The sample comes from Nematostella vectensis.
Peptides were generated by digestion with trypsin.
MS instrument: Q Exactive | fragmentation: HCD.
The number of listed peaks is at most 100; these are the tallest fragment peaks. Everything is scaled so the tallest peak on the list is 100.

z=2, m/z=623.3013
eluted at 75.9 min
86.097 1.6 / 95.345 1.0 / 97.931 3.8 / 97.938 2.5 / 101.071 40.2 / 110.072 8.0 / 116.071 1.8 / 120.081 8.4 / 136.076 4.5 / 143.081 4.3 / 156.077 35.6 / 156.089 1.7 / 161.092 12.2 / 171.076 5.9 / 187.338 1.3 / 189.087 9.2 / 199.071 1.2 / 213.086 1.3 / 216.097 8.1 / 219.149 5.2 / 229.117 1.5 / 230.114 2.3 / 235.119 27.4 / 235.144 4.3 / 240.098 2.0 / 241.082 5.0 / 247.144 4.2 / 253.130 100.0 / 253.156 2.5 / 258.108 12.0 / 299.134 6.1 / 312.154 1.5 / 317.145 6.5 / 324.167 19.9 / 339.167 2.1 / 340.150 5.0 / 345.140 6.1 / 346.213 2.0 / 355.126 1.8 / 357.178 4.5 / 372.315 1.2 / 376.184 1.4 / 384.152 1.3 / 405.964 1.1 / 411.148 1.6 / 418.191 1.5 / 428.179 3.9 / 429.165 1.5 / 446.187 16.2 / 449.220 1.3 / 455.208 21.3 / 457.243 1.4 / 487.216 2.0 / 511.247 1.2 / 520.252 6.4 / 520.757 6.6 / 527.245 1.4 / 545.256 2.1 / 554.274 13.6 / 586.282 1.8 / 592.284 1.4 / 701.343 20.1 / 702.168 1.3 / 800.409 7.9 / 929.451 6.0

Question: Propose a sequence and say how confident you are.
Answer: TSQEVFVMAPH - 0.99

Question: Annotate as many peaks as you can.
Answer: 156.077: y1; 253.130: y2; 324.167: y3; 455.208: y4; 554.274: y5; 701.343: y6; 800.409: y7; 929.451: y8; 189.087: b2; 317.145: b3; 446.187: b4; 545.256: b5; 235.119: y2-H2O; 520.252: y9-H2O 2+; 171.076: b2-H2O; 299.134: b3-H2O; 428.179: b4-H2O; 429.165: b4-NH3; 527.245: b5-H2O; 161.092: a2; 418.191: a4; 216.097: int. SQ; 219.149: int. VF-CO; 229.117: int. EV; 230.114: int. QE-CO; 240.098: int. QE-H2O; 247.144: int. VF; 258.108: int. QE; 339.167: int. QEV-H2O; 345.140: int. SQE; 346.213: int. VFV; 357.178: int. QEV; 376.184: int. EVF; 449.220: int. FVMA; 101.071: imm. Q; 110.072: imm. H; 120.081: imm. F; 520.757: y9-H2O 2+ isotope